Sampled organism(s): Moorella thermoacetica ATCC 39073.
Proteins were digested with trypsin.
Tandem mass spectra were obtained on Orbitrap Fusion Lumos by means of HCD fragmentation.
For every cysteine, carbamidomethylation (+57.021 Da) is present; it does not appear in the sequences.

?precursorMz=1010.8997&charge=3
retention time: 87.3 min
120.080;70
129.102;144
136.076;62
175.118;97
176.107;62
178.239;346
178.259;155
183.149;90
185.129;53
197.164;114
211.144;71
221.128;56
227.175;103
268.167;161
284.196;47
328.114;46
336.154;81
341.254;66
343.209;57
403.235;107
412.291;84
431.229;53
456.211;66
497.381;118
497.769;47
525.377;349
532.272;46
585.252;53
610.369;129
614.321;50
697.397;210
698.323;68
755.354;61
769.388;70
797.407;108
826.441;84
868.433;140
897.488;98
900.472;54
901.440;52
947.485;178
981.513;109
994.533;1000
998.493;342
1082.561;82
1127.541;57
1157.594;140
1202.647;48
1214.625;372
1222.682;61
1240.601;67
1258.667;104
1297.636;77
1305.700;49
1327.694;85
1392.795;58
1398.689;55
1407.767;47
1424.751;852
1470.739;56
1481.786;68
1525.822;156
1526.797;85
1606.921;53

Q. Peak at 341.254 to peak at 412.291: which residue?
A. It works out to 71.037, which fits alanine (A) (residue mass 71.037).

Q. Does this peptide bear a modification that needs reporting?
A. Negative.

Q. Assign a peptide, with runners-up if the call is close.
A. KVLAIPDDKEIVAITPLGYPAESPVAAPR (almost certain, 99%)

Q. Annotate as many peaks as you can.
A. y1 175.118 | y3 343.209 | y6 610.369 | y7 697.397 | y8 826.441 | y9 897.488 | y10 994.533 | y10^2+ 497.769 | y11 1157.594 | y12 1214.625 | y13 1327.694 | y14 1424.751 | y15 1525.822 | b3 341.254 | b4 412.291 | b5 525.377 | b13 1392.795 | b15 1606.921 | b2-NH3 211.144 | b23-NH3^2+ 1202.647 | a5 497.381 | LA internal 185.129 | PLG internal 268.167 | VLA internal 284.196 | PDD internal 328.114 | PLGY internal 431.229 | PDDK internal 456.211 | PDDKE internal 585.252 | imm. Y 136.076

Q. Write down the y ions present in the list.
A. y1, y3, y6, y7, y8, y9, y10, y11, y12, y13, y14 and y15.

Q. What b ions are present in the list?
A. b3, b4, b5, b13 and b15.